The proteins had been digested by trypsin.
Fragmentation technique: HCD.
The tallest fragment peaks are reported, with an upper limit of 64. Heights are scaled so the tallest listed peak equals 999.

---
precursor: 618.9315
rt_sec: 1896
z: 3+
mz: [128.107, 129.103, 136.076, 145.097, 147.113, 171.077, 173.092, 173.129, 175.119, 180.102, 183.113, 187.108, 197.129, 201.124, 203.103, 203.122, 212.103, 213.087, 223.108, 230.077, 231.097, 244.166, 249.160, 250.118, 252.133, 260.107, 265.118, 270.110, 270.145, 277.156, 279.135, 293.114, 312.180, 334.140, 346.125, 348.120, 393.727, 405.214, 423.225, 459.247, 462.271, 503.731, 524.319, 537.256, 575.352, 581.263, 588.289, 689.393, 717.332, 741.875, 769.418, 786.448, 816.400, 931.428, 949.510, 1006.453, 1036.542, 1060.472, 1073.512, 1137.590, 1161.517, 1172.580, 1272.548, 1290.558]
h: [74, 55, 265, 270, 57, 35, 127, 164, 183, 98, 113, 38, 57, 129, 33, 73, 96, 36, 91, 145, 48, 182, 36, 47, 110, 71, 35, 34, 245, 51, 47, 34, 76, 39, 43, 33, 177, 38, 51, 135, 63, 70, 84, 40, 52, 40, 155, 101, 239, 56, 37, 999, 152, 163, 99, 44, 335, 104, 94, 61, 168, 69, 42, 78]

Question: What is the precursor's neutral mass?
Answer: 1853.773 Da, which is the difference m/z − 1.00728 multiplied by 3.

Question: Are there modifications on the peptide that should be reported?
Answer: None to report.

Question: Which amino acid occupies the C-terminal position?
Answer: Arginine, written R.

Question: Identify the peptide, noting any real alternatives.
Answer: TADNYETEDVEEFHR (0.99)

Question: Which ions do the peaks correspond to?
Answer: 175.119 y1, 312.180 y2, 459.247 y3, 588.289 y4, 717.332 y5, 816.400 y6, 931.428 y7, 1060.472 y8, 1161.517 y9, 581.263 y9²⁺, 1290.558 y10, 173.092 b2, 1272.548 y10-H2O, 270.110 b3-H2O, 145.097 a2, 346.125 int. TED, 136.076 imm. Y

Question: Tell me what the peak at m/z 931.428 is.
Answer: m/z 931.428, ion y7, the last 7 residues (DVEEFHR), charge 1+.